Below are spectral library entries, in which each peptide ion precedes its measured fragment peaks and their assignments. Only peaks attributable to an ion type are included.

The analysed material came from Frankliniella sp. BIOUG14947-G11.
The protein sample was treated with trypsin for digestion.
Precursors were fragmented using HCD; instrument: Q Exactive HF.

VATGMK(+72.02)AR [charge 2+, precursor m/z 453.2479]
• 131.082:4 = int. TG-28
• 143.118:50 = a2
• 159.077:5 = int. TG
• 171.113:40 = b2
• 173.093:5 = int. AT
• 175.119:17 = y1
• 246.157:12 = y2
• 272.160:8 = b3
• 289.161:6 = y4^2
• 359.191:10 = y6-18^2
• 368.195:15 = y6^2
• 389.186:4 = int. GMK(+72.02)
• 394.708:33 = y7-18^2
• 444.245:7 = precursor-18^2
• 446.273:26 = y3
• 577.314:24 = y4
• 634.334:58 = y5
• 735.383:100 = y6
• 788.407:12 = y7-18
• 806.420:37 = y7
Match probability: 0.90